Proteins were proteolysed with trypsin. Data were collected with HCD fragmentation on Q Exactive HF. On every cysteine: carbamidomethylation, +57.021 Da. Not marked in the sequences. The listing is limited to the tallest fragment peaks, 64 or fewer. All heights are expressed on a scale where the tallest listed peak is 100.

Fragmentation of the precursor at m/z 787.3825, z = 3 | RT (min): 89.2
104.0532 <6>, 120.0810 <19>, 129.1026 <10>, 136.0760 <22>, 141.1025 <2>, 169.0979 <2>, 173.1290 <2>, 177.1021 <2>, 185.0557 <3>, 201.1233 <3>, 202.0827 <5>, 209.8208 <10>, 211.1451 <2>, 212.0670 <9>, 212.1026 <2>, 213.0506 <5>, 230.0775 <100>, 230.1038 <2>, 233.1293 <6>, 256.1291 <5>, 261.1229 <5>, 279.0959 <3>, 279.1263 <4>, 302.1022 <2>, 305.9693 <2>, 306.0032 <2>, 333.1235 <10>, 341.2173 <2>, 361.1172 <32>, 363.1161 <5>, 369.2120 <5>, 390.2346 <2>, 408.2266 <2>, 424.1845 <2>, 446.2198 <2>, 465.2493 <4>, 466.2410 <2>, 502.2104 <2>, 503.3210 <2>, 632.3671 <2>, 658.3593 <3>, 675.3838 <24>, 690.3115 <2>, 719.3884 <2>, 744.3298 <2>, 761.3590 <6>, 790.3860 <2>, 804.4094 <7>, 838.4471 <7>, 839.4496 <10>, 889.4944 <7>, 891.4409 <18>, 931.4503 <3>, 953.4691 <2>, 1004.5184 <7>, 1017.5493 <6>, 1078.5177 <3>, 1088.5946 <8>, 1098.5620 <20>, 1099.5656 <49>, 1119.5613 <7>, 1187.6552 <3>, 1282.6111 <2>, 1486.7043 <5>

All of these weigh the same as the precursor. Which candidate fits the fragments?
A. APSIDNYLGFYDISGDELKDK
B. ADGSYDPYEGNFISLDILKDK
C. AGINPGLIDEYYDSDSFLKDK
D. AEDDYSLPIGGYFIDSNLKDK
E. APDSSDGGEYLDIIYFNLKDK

Final answer: A, APSIDNYLGFYDISGDELKDK.

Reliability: secure
Fragment matches:
| m/z | ion |
|---|---|
| 120.0810 | imm F |
| 129.1026 | y1-H2O |
| 136.0760 | imm Y |
| 141.1025 | a2 |
| 169.0979 | b2 |
| 256.1291 | b3 |
| 341.2173 | a4 |
| 369.2120 | b4 |
| 390.2346 | y3 |
| 446.2198 | y8(2+) |
| 503.3210 | y4 |
| 632.3671 | y5 |
| 690.3115 | internal PSIDNY |
| 744.3298 | b7-NH3 |
| 761.3590 | b7 |
| 804.4094 | y7 |
| 891.4409 | y8 |
| 931.4503 | b9 |
| 1004.5184 | y9 |
| 1078.5177 | b10 |
| 1119.5613 | y10 |
| 1282.6111 | y11 |
| 1486.7043 | y13 |
Probably mixed in: DNMIPYYPLGNFK [z=2] - b2 230.0775, b3 361.1172, y3 408.2266, y6 675.3838, y7 838.4471, y9 1098.5620